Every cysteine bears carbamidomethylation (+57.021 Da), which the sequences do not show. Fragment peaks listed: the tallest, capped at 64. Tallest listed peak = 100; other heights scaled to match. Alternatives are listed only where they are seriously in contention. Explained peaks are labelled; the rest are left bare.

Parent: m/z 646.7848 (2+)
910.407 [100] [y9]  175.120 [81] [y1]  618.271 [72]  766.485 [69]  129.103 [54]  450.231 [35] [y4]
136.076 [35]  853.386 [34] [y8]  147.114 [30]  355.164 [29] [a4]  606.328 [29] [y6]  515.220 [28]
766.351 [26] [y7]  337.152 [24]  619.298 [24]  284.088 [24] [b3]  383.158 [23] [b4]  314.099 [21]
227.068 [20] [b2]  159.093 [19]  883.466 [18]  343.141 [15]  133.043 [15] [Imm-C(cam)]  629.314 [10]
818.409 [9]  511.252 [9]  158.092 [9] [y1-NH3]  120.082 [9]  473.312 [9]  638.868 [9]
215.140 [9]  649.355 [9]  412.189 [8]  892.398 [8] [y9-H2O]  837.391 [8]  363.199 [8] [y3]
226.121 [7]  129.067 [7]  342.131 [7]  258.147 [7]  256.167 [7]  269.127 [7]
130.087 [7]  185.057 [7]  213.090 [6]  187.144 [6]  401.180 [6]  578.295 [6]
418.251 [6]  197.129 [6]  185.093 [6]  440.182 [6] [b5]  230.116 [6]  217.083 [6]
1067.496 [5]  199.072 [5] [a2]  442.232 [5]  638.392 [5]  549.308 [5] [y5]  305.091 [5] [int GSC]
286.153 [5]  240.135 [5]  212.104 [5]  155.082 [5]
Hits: {"EN[Ammonia-loss]GVGSCGVSSTR": "favoured"}
Observed mass: 1291.555 Da

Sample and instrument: The material is from Arabidopsis thaliana. Recorded for this sample: strain: Col-0; genotype: wild type; material: seedlings (cotyledons); treatment: lincomycin; time: 6 days after sowing; extract: soluble protein fraction. For digestion, trypsin was used. For these measurements the instrument was Q Exactive.